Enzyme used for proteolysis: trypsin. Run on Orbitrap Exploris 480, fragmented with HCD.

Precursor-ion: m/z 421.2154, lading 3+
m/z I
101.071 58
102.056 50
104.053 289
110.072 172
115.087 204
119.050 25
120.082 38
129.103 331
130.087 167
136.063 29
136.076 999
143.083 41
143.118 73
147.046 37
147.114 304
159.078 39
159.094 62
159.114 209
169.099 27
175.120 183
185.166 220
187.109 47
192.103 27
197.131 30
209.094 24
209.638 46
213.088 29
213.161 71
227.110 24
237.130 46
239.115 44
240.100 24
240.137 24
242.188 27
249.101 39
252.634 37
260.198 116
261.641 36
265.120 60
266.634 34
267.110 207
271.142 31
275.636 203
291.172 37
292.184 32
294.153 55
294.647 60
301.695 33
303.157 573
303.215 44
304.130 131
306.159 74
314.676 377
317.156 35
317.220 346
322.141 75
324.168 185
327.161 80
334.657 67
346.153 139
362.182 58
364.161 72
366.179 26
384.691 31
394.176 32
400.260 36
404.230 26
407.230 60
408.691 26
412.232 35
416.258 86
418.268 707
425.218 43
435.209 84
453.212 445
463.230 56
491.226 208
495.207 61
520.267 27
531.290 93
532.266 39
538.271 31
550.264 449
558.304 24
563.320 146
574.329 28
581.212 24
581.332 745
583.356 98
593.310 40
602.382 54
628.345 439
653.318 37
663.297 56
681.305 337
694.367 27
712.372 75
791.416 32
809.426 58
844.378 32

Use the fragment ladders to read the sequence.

The precursor has m/z 421.2154 and charge 3+, which gives a neutral mass of 1260.624 Da.

y series, reading in from the C-terminus, initial value water plus a proton (19.018):
y1 147.114: +128.096 = K
y2 260.198: +113.084 = L/I
y3 317.220: +57.022 = G
y4 418.268: +101.048 = T
y5 581.332: +163.064 = Y
y6 712.372: +131.040 = M
y7 809.426: +97.054 = P
From the final y ion to the whole peptide (MH+): 452.21 = a gap of unknown composition

Here is the b series, read from the N-terminus and starting from a proton (1.007):
b2 187.109: +186.102 = a gap (could be S + V, in either order)
b3 324.168: +137.059 = H
b4 453.212: +129.044 = E
b5 550.264: +97.052 = P
b6 681.305: +131.041 = M
b7 844.378: +163.073 = Y

Reading, N- to C-terminus: {186.102}HEPMYTGLK (unresolved stretches are given as masses). Mass does not tell L from I, so L stands for either.

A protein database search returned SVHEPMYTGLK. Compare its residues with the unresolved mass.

- SV: calculated 186.100, observed 186.102
The peptide's calculated mass is 1260.617 Da.

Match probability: 99%
Peak annotations: y1 = 147.114 | y2 = 260.198 | y3 = 317.220 | y3^2 = 159.114 | y4 = 418.268 | y4^2 = 209.638 | y5 = 581.332 | y5^2 = 291.172 | y6 = 712.372 | y7 = 809.426 | y9^2 = 538.271 | b2 = 187.109 | b3 = 324.168 | b4 = 453.212 | b4^2 = 227.110 | b5 = 550.264 | b5^2 = 275.636 | b6 = 681.305 | b7 = 844.378 | y1-H2O = 129.103 | y1-NH3 = 130.087 | y2-H2O = 242.188 | y4-H2O = 400.260 | y5-H2O = 563.320 | y6-H2O = 694.367 | y7-H2O = 791.416 | b2-H2O = 169.099 | b3-H2O = 306.159 | b5-H2O^2 = 266.634 | b6-H2O = 663.297 | a4 = 425.218 | int. TG = 159.078 | int. HE-CO = 239.115 | int. HE-H2O = 249.101 | int. YT = 265.120 | int. HE = 267.110 | int. YTG-H2O = 304.130 | int. YTG = 322.141 | int. HEP-H2O = 346.153 | int. HEP = 364.161 | int. VHE = 366.179 | int. VHEP = 463.230 | int. HEPM = 495.207 | immonium E = 102.056 | immonium M = 104.053 | immonium H = 110.072 | immonium Y = 136.076